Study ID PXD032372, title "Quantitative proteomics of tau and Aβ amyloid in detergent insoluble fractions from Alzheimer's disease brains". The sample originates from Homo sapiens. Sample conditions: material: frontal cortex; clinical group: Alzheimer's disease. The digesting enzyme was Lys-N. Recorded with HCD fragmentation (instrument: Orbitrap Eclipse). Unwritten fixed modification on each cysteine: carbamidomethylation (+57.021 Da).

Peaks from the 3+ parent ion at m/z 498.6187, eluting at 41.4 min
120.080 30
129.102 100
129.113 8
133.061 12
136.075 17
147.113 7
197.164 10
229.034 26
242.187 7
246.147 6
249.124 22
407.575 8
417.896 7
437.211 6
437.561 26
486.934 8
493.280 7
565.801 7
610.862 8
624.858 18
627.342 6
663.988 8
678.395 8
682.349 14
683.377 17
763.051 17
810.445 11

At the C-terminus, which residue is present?
Asparagine, N.

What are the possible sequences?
{"KINSQIKIDAHLN": 0.99}

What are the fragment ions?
{"133.061": "y1", "246.147": "y2", "682.349": "y6", "810.445": "y7", "683.377": "y12++", "242.187": "b2", "624.858": "b11++", "437.211": "y4-NH3"}